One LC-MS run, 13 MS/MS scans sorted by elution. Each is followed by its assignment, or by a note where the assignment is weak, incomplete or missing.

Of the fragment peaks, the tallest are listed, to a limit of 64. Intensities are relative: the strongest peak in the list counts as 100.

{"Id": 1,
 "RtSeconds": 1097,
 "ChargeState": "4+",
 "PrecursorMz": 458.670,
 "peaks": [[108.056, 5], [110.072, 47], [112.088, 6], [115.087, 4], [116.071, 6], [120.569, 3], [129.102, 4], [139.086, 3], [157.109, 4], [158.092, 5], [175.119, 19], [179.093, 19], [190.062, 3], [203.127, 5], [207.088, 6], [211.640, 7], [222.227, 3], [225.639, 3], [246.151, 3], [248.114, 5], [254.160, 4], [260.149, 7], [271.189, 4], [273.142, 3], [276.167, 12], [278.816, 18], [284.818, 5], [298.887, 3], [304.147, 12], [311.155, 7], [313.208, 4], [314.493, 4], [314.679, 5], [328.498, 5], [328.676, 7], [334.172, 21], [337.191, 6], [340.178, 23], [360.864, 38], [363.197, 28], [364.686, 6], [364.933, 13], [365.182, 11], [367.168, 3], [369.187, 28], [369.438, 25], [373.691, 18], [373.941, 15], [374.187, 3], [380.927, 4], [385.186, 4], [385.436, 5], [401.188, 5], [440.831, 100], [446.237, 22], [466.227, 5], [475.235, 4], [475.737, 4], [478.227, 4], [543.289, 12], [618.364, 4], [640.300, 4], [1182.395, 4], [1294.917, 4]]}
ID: RRHS(ph)HS(ph)HS(ph)PM(ox)STR
Match confidence: confident, 98%
Formula: C62H105N28O29P3S
Taxon: Homo sapiens
Fragment assignments:
imm. H	110.072
imm. R-NH3	112.088
b2 2+	157.109
y1-NH3	158.092
y1	175.119
b3 2+	225.639
b4-H3PO4 2+	260.149
y2	276.167
y5 2+	304.147
b2	313.208
b5-H3PO4 2+	328.676
y3	363.197
y4-CH4SO	446.237
y5-CH4SO	543.289

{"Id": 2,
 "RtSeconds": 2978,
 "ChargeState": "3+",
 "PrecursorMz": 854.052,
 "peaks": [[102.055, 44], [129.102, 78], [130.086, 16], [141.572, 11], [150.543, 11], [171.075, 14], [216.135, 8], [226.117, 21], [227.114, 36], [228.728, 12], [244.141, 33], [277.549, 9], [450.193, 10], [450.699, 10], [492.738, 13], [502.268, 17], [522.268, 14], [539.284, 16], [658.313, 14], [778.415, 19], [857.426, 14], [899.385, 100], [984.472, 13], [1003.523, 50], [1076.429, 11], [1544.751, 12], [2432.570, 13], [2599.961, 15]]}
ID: SRPTSEGS(ph)DIESTEPQKQC(cam)SKK at M+1
Match confidence: likely, 80%
Fragment assignments:
imm. E	102.055
y1-H2O	129.102
y1-NH3	130.086
int(SK)	216.135
int(PQ)	226.117
b2-NH3	227.114
b2	244.141
b9-H3PO4 2+	450.193
y8 2+	502.268
y4	522.268
b6	658.313
y6	778.415
b9-H3PO4	899.385
y8	1003.523
y13-H2O	1544.751

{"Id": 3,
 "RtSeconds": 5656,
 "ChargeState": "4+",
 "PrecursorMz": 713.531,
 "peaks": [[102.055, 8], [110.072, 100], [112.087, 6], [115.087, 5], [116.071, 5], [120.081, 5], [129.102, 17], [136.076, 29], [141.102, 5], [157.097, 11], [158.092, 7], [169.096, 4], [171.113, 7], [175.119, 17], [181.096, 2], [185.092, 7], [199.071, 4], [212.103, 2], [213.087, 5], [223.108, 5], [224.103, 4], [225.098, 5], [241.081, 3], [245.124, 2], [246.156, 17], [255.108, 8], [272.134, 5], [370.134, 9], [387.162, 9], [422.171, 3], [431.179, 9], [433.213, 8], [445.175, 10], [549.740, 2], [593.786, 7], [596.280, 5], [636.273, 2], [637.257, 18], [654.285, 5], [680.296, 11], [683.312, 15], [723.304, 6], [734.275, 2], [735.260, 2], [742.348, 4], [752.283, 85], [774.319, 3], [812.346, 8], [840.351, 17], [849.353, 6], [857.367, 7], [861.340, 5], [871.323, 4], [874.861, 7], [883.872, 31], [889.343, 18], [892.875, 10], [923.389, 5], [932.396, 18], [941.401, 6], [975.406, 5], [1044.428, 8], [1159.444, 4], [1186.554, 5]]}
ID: DRDYSDHPSGGSYRDS(ph)YESYGNSR at M+1
Match confidence: possible, 50%
Not ruled out: DRDYSDHPSGGS(ph)YRDSYESYGNSR at M+1 (unlikely, 25%); DRDYSDHPS(ph)GGSYRDSYESYGNSR at M+1 (unlikely, 20%)
Fragment assignments, assuming the first:
imm. E	102.055
imm. H	110.072
imm. R-NH3	112.087
imm. Y	136.076
int(PS-CO)	157.097
y1-NH3	158.092
y1	175.119
int(PS)	185.092
y2-NH3	245.124
b2-NH3	255.108
b2	272.134
b3-NH3	370.134
b3	387.162
y4	433.213
b7 2+	445.175
y5	596.280
b5	637.257
y6	683.312
b6-H2O	734.275
b6-NH3	735.260
b6	752.283
y7	812.346
y15-H3PO4 2+	840.351
b7-H2O	871.323
y16-H3PO4 2+	883.872
b7	889.343
y17-H3PO4 2+	932.396
y8	975.406
y9-H3PO4	1044.428

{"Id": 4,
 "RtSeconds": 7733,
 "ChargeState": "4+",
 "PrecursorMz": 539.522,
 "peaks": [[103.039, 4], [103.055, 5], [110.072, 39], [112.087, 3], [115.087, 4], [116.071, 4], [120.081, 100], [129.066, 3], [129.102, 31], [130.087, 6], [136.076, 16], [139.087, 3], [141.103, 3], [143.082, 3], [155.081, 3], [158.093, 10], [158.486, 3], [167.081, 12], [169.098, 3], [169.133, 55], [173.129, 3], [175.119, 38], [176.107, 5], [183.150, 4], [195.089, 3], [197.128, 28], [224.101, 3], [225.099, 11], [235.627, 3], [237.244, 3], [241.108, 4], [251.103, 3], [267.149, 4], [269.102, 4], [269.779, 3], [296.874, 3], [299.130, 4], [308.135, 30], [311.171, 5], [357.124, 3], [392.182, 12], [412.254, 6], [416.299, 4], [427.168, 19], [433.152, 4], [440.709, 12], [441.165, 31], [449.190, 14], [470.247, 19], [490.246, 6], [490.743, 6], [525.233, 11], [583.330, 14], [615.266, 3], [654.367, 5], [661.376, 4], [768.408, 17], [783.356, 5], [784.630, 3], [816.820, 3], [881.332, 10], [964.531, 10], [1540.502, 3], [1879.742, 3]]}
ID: HSSHPS(ph)PAPVLPVNALGHTR at M+1
Match confidence: confident, 98%
Formula: C91H145N30O29P
Taxon: Homo sapiens
Fragment assignments:
imm. H	110.072
imm. R-NH3	112.087
int(PA-CO)	141.103
y1-NH3	158.093
int(PA)	169.098
int(PV-CO)	169.133
y1	175.119
int(GH)	195.089
int(PV)	197.128
b2	225.099
y4 2+	235.627
b6-H3PO4 2+	308.135
int(PVN)	311.171
b6 2+	357.124
b8-H3PO4 2+	392.182
b9-H3PO4 2+	440.709
b8 2+	441.165
b4	449.190
y4	470.247
b10-H3PO4 2+	490.246
b10-H3PO4 2+ M+1	490.743
y5	583.330
b6-H3PO4	615.266
y6	654.367
y7	768.408
b8-H3PO4	783.356
b8	881.332
y9	964.531

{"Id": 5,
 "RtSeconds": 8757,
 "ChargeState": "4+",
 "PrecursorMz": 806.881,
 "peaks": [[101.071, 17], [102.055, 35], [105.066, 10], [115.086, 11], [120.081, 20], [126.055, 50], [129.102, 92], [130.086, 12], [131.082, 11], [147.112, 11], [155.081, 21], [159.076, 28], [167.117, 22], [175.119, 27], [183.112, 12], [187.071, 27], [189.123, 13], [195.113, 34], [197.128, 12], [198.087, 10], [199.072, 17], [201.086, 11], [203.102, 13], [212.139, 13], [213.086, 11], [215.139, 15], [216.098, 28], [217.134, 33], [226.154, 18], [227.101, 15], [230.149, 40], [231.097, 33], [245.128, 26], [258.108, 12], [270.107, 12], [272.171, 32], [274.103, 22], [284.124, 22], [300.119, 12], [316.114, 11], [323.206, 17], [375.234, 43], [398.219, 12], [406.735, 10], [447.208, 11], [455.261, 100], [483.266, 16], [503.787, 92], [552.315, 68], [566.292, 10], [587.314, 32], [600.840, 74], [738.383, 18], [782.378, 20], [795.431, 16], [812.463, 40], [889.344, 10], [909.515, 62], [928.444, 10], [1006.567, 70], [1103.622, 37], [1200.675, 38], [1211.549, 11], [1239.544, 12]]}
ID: T(ph)KS(ph)KGSLEITESQSADAEPPPPPKPDLSR at M+2
Match confidence: unlikely, 10%
Not ruled out: TKS(ph)KGS(ph)LEITESQSADAEPPPPPKPDLSR at M+2 (unlikely, 10%); T(ph)KSKGS(ph)LEITESQSADAEPPPPPKPDLSR at M+2 (unlikely, 10%); TKSKGS(ph)LEITESQS(ph)ADAEPPPPPKPDLSR at M+2 (unlikely, 10%)
Fragment assignments, assuming the first:
imm. Q	101.071
imm. E	102.055
int(SA-CO)	131.082
int(SA)	159.076
int(PP-CO)	167.117
y1	175.119
int(AD)	187.071
int(PP)	195.113
int(IT-H2O)	197.128
int(SQ-H2O)	198.087
int(AE)	201.086
int(TE-CO)	203.102
b2-H3PO4	212.139
int(PD)	213.086
int(IT)	215.139
int(SQ)	216.098
int(PK)	226.154
int(EP)	227.101
int(TE)	231.097
int(ADA)	258.108
int(SAD)	274.103
int(DAE)	316.114
int(PPK)	323.206
y3	375.234
y7-NH3 2+	398.219
y7 2+	406.735
b8-H3PO4 2+	447.208
y8 2+	455.261
y9 2+	503.787
y10 2+	552.315
y5	587.314
y11 2+	600.840
y7-NH3	795.431
y7	812.463
y8	909.515
y9	1006.567
y10	1103.622
y11	1200.675

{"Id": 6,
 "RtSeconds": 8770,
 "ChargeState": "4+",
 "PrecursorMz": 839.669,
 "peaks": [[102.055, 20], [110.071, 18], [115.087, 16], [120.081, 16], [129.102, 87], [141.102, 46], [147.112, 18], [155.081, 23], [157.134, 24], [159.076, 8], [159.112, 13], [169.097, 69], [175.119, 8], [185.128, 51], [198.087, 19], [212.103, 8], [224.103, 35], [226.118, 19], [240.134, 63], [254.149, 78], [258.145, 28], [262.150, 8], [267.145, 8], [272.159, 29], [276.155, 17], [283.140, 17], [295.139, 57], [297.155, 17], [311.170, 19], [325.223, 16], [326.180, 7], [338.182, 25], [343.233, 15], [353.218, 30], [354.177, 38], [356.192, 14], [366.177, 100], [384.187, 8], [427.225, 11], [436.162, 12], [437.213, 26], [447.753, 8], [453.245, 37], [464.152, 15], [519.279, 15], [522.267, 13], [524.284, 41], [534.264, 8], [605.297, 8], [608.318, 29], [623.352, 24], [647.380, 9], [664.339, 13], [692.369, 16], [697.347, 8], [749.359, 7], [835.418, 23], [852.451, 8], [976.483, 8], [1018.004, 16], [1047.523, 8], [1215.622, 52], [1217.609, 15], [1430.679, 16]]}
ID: LASVPAGGAVAVSAAPGS(ph)AAPAAGSAPAAAEEKKDEK at M+1
Match confidence: likely, 80%
Not ruled out: LASVPAGGAVAVS(ph)AAPGSAAPAAGSAPAAAEEKKDEK at M+1 (unlikely, 10%)
Taxon: Homo sapiens
Fragment assignments, assuming the first:
imm. E	102.055
y1-H2O	129.102
y1	147.112
a2	157.134
b2	185.128
int(PAG)	226.118
int(AAP)	240.134
b3-H2O	254.149
y2-H2O	258.145
b3	272.159
y2	276.155
int(PAGG)	283.140
int(AAPG)	297.155
int(AAPA)	311.170
b4-H2O	353.218
int(PAGGA)	354.177
int(PAAGS)	384.187
int(PAGGAV)	453.245
int(PGS(ph)AA)	464.152
y4	519.279
y11 2+	608.318
y5	647.380
y17 2+	835.418
y8	976.483
y22-H3PO4 2+	1018.004
y9	1047.523
y11	1215.622
y27-H3PO4 2+	1217.609

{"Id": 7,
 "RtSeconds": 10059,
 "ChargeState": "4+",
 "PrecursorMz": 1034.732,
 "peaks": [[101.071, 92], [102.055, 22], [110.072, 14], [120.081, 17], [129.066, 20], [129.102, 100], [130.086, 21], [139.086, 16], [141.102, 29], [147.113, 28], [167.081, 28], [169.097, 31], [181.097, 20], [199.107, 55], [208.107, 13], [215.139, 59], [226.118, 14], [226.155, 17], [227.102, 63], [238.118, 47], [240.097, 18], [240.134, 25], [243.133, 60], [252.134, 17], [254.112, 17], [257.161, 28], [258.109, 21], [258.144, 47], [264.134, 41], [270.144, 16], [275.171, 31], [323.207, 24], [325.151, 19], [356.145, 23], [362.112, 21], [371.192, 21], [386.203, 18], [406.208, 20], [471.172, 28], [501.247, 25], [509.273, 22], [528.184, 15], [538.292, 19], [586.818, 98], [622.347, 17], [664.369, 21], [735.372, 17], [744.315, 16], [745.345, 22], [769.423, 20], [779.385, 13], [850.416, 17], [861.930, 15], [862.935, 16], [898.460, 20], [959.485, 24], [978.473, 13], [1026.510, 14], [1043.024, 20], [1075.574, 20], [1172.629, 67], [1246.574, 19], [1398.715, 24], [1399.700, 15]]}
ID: LEQPEEDKYS(ph)KPTAPAPSAPPS(ph)PSAPEPPKADLFEQK at M+2
Match confidence: unlikely, 20%
Not ruled out: LEQPEEDKYSKPT(ph)APAPSAPPS(ph)PSAPEPPKADLFEQK at M+2 (unlikely, 15%); LEQPEEDKYSKPTAPAPS(ph)APPS(ph)PSAPEPPKADLFEQK at M+2 (unlikely, 10%); LEQPEEDKYS(ph)KPTAPAPSAPPSPS(ph)APEPPKADLFEQK at M+2 (unlikely, 10%)
Fragment assignments, assuming the first:
imm. Q	101.071
imm. E	102.055
imm. F	120.081
y1-H2O	129.102
y1-NH3	130.086
y1	147.113
a2	215.139
int(APA)	240.134
b2	243.133
int(PTA-H2O)	252.134
y2-H2O	257.161
y2-NH3	258.144
int(PTA)	270.144
y2	275.171
int(PPK)	323.207
int(PEE)	356.145
int(PPS(ph))	362.112
b3	371.192
y3-H2O	386.203
int(PEED)	471.172
int(PPKAD)	509.273
y9 2+	538.292
y10 2+	586.818
y5	664.369
y6	779.385
y16-H3PO4 2+	861.930
y9	1075.574
y10	1172.629
y24-NH3 2+	1246.574
y12	1398.715

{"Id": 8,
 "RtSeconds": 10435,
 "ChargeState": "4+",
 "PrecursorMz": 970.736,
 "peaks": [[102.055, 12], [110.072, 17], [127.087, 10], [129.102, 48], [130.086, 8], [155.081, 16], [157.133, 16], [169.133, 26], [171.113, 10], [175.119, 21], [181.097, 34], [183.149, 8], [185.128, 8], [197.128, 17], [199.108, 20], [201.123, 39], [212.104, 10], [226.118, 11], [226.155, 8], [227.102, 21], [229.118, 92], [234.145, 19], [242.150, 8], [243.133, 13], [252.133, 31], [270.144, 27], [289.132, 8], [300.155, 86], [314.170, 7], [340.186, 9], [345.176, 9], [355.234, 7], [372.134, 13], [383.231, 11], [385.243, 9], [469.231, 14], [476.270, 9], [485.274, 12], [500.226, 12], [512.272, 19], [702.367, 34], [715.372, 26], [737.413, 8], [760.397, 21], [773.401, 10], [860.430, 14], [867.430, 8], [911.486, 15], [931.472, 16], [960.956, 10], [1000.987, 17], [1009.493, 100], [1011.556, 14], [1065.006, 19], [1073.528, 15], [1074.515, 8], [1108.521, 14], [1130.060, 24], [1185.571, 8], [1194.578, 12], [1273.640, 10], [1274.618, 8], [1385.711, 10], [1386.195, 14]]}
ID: S(ph)SVKTPETVVPTALELQPSTSTDRPVTSEPTSQATR at M+2
Match confidence: possible, 40%
Not ruled out: SSVKT(ph)PETVVPTALELQPSTSTDRPVTSEPTSQATR at M+2 (unlikely, 30%); SS(ph)VKTPETVVPTALELQPSTSTDRPVTSEPTSQATR at M+2 (unlikely, 10%); SSVKTPET(ph)VVPTALELQPSTSTDRPVTSEPTSQATR at M+2 (unlikely, 5%)
Taxon: Homo sapiens
Fragment assignments, assuming the first:
imm. E	102.055
y1	175.119
int(PTA-H2O)	252.133
int(PTA)	270.144
int(ALE)	314.170
int(PTAL)	383.231
b5-H3PO4	485.274
int(PTALE)	512.272
y13 2+	715.372
y7	760.397
b9-H3PO4	911.486
y18 2+	960.956
y19-NH3 2+	1000.987
y19 2+	1009.493
b20-NH3 2+	1065.006
b20 2+	1073.528
b10	1108.521
y21 2+	1130.060
y22-H2O 2+	1185.571
y22 2+	1194.578
y12	1273.640
y26 2+	1385.711

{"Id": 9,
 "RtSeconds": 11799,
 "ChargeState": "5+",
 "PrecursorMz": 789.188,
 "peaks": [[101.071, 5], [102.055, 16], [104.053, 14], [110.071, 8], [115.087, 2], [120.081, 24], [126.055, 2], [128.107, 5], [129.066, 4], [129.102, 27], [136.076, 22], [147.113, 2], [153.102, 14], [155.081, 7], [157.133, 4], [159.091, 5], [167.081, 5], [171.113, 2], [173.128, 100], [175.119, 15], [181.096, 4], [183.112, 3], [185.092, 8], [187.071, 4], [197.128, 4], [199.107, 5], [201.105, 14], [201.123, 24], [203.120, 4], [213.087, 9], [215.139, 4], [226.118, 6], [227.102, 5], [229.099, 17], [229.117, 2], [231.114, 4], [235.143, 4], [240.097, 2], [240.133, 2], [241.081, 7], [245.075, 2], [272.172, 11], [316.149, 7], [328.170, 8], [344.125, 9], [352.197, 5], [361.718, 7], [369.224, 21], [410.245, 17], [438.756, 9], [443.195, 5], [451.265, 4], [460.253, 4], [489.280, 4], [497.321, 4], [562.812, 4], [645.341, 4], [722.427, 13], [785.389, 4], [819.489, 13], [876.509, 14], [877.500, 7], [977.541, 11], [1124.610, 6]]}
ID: SLDPMVYMNDKS(ph)PLTPEKEVGYLEFTGPPQKPPR at M+1
Match confidence: possible, 50%
Not ruled out: SLDPMVYMNDKSPLT(ph)PEKEVGYLEFTGPPQKPPR at M+1 (unlikely, 35%)
Taxon: Homo sapiens
Fragment assignments, assuming the first:
imm. Q	101.071
imm. E	102.055
imm. M	104.053
imm. F	120.081
imm. Y	136.076
int(GP)	155.081
int(TP-CO)	171.113
a2	173.128
y1	175.119
int(TP-H2O)	181.096
b2-H2O	183.112
int(DP-CO)	185.092
int(LT-H2O)	197.128
int(TP)	199.107
int(PM-CO)	201.105
b2	201.123
int(MV-CO)	203.120
int(DP)	213.087
int(LT)	215.139
int(PQ)	226.118
int(PE)	227.102
int(PM)	229.099
int(LD)	229.117
int(MV)	231.114
y2	272.172
b3	316.149
int(PMV)	328.170
int(DPM)	344.125
y3-NH3	352.197
y6 2+	361.718
y3	369.224
y7 2+	410.245
y8 2+	438.756
int(DPMV)	443.195
int(PPQK)	451.265
y9 2+	489.280
y4	497.321
y10 2+	562.812
y6	722.427
parent-H2O 5+	785.389
y7	819.489
y8	876.509
y9	977.541
y10	1124.610

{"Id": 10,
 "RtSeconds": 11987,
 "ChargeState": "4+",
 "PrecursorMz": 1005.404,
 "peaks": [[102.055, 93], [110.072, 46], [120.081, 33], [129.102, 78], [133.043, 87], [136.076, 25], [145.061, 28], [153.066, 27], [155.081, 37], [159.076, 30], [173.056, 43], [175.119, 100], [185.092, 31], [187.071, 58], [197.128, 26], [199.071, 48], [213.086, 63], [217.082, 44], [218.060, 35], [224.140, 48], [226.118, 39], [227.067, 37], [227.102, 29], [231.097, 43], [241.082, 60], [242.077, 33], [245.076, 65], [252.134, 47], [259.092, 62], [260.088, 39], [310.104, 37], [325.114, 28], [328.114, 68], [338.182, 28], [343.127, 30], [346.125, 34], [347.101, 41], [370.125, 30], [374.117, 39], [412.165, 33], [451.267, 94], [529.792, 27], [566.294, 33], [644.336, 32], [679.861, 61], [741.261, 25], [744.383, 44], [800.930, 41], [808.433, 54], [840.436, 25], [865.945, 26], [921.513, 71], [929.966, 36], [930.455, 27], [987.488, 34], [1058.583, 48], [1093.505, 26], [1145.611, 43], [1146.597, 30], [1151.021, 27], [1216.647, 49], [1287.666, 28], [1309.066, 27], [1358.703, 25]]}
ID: DGSTEDTAS(ph)SLC(cam)GEEDT(ph)EDEELEAAASHLNKDLYR at M+1
Match confidence: unlikely, 20%
Not ruled out: DGSTEDTASS(ph)LC(cam)GEEDT(ph)EDEELEAAASHLNKDLYR at M+1 (unlikely, 15%); DGSTEDT(ph)ASSLC(cam)GEEDT(ph)EDEELEAAASHLNKDLYR at M+1 (unlikely, 10%); DGSTEDTAS(ph)S(ph)LC(cam)GEEDTEDEELEAAASHLNKDLYR at M+1 (unlikely, 10%)
Fragment assignments, assuming the first:
imm. E	102.055
imm. H	110.072
imm. C(cam)	133.043
imm. Y	136.076
a2	145.061
int(AS)	159.076
b2	173.056
y1	175.119
int(GE)	187.071
int(DT-H2O)	199.071
int(TE-H2O)	213.086
int(DT)	217.082
int(C(cam)G)	218.060
int(ED-H2O)	227.067
int(TE)	231.097
int(EE-H2O)	241.082
b3-H2O	242.077
int(ED)	245.076
int(EE)	259.092
b3	260.088
int(TED-H2O)	328.114
y2	338.182
b4-H2O	343.127
int(TED)	346.125
int(C(cam)GE)	347.101
int(EED)	374.117
y3	451.267
y8 2+	529.792
y4	566.294
y11 2+	644.336
y12 2+	679.861
y13 2+	744.383
y14 2+	800.930
y6	808.433
y7	921.513
y16 2+	929.966
y17 2+	987.488
y8	1058.583
y9	1145.611
y20-H3PO4 2+	1151.021
y10	1216.647
y11	1287.666
y12	1358.703

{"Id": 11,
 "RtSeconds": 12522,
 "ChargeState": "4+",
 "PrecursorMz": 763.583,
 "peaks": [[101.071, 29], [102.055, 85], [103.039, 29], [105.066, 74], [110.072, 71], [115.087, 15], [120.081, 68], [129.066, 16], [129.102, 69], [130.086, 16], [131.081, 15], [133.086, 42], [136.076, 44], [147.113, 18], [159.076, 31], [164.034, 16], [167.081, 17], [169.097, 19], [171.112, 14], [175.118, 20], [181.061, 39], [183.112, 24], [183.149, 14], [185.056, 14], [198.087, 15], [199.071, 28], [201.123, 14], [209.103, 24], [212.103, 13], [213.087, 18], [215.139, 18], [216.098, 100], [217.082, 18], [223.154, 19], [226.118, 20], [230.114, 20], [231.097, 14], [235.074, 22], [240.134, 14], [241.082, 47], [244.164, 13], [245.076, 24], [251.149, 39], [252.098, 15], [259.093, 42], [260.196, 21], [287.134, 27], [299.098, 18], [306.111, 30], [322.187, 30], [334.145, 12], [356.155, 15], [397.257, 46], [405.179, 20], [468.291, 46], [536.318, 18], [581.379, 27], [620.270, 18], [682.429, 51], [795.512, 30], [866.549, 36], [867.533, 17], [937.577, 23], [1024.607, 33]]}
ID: SQASM(ox)VINS(ph)DT(ph)DDEEEVSAALTLAHLK at M+1
Match confidence: likely, 70%
Not ruled out: SQAS(ph)M(ox)VINS(ph)DTDDEEEVSAALTLAHLK at M+1 (unlikely, 15%); SQAS(ph)M(ox)VINSDT(ph)DDEEEVSAALTLAHLK at M+1 (unlikely, 10%)
Taxon: Homo sapiens
Fragment assignments, assuming the first:
imm. Q	101.071
imm. E	102.055
imm. H	110.072
y1-H2O	129.102
y1-NH3	130.086
y1	147.113
b2-H2O	198.087
b2-NH3	199.071
int(SAA-H2O)	212.103
b2	216.098
int(SAA)	230.114
y2	260.196
b3	287.134
int(ASM(ox))	306.111
int(LAH)	322.187
int(SM(ox)V)	334.145
b4-H2O	356.155
y3	397.257
int(ASM(ox)V)	405.179
y4	468.291
y5	581.379
b6	620.270
y6	682.429
y7	795.512
y8	866.549
y9	937.577
y10	1024.607

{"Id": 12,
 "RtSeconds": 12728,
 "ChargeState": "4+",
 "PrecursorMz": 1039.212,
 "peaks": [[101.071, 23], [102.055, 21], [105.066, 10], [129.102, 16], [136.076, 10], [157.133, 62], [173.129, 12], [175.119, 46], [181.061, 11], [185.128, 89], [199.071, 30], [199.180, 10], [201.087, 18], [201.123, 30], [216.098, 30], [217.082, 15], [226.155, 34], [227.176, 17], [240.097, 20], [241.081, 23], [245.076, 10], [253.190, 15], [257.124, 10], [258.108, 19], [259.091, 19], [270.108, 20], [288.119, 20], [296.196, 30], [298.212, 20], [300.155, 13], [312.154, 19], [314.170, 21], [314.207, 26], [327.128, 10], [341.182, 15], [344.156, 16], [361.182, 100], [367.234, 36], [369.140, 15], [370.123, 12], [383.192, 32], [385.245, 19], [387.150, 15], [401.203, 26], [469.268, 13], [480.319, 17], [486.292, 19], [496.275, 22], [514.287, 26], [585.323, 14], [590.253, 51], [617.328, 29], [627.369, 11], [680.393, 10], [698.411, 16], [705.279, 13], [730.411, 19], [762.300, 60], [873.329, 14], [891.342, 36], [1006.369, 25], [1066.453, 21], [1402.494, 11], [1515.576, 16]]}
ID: LAESLLALSQQEELADLPKDYLLS(ph)ES(ph)EDEGDNDGER at M+2
Match confidence: unlikely, 25%
Not ruled out: LAESLLALS(ph)QQEELADLPKDYLLSES(ph)EDEGDNDGER at M+2 (unlikely, 25%); LAESLLALS(ph)QQEELADLPKDYLLS(ph)ESEDEGDNDGER at M+2 (unlikely, 20%); LAESLLALSQQEELADLPKDY(ph)LLSES(ph)EDEGDNDGER at M+2 (unlikely, 5%)
Fragment assignments, assuming the first:
imm. Q	101.071
imm. E	102.055
imm. Y	136.076
a2	157.133
int(SL-CO)	173.129
y1	175.119
b2	185.128
int(ES-H2O)	199.071
int(LL-CO)	199.180
int(AE)	201.087
int(SL)	201.123
int(SQ)	216.098
int(ES)	217.082
int(PK)	226.155
int(LL)	227.176
int(QE-H2O)	240.097
int(EE-H2O)	241.081
int(ED)	245.076
int(QQ)	257.124
int(QE)	258.108
int(EE)	259.091
int(AES-H2O)	270.108
int(AES)	288.119
int(SLL-H2O)	296.196
int(LLA)	298.212
int(LAD)	300.155
b3	314.170
int(SLL)	314.207
int(PKD)	341.182
y3-NH3	344.156
y3	361.182
int(QEE-H2O)	369.140
b4-H2O	383.192
int(SLLA)	385.245
int(QEE)	387.150
b4	401.203
a5	486.292
b5-H2O	496.275
b5	514.287
y5	590.253
int(PKDYL)	617.328
b6	627.369
b7-H2O	680.393
b7	698.411
y6	705.279
int(PKDYLL)	730.411
y7	762.300
y8-H2O	873.329
y8	891.342
y9	1006.369

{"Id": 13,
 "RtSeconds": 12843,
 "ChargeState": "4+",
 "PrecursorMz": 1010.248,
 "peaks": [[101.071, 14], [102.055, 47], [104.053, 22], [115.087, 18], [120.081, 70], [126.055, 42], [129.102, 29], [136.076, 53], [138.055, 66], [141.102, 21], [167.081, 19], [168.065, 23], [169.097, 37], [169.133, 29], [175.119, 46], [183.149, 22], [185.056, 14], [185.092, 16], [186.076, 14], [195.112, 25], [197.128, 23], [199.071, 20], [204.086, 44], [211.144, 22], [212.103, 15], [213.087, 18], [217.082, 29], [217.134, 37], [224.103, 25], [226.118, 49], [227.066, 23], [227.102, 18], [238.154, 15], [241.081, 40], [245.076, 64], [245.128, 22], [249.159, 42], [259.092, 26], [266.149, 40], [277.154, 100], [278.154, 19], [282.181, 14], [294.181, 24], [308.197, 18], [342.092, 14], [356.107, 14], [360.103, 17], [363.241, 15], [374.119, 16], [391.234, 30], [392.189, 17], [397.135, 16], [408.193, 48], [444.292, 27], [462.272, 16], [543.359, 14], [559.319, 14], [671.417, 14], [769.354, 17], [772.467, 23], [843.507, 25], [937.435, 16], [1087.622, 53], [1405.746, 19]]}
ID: YLMLPAPMLGSAET(ph)PPPVPAPGS(ph)PVSGSSPFATQVGVIR at M+2
Match confidence: unlikely, 25%
Not ruled out: YLMLPAPMLGS(ph)AET(ph)PPPVPAPGSPVSGSSPFATQVGVIR at M+2 (unlikely, 15%); YLMLPAPMLGS(ph)AETPPPVPAPGS(ph)PVSGSSPFATQVGVIR at M+2 (unlikely, 15%); YLMLPAPMLGSAET(ph)PPPVPAPGSPVSGSS(ph)PFATQVGVIR at M+2 (unlikely, 10%)
Fragment assignments, assuming the first:
imm. Q	101.071
imm. E	102.055
imm. M	104.053
imm. F	120.081
imm. Y	136.076
y1	175.119
int(APG)	226.118
a2	249.159
int(PAP)	266.149
b2	277.154
int(LPA)	282.181
int(PPV)	294.181
int(PPPV)	391.234
b3	408.193
y4	444.292
int(PPVPA)	462.272
y5	543.359
int(PPPVPA)	559.319
y6	671.417
y7	772.467
y8	843.507
y10	1087.622
y14	1405.746

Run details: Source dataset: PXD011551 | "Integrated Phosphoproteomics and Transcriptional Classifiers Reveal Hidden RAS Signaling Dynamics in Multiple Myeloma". The sample derives from Homo sapiens. The sample: health: multiple myeloma; strain: MM.1S; extract: phosphopeptide enrichment (Fe3+-IMAC). Digestion protease: trypsin. Spectra were recorded on Q Exactive Plus using HCD fragmentation.